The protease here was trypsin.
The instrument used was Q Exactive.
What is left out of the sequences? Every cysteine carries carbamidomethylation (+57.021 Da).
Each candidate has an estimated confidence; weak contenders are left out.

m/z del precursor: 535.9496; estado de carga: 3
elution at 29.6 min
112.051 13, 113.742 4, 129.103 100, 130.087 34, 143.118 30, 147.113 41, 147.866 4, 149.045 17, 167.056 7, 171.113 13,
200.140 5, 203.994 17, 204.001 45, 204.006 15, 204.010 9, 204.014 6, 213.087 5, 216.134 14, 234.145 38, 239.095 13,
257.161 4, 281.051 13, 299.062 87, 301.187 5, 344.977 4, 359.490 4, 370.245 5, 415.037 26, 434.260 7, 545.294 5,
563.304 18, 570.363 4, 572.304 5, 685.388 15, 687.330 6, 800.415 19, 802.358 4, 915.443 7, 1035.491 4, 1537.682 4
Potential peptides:
1. LGGKLSEDDKETVSK: 99%
Modifications: none | Formula: C67H116N18O27 | Theoretical neutral mass: 1604.8257 Da | Cleavages seen: 8 of 14 | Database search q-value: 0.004 | Measured neutral mass: 1604.827 Da
Fragment assignments: 129.10 y1-18 | 130.09 y1-17 | 143.12 a2 | 147.11 y1 | 171.11 b2 | 200.14 a3 | 216.13 y2-18 | 234.15 y2 | 434.26 y4 | 545.29 y5-18 | 563.30 y5 | 685.39 b7 | 800.42 b8 | 915.44 b9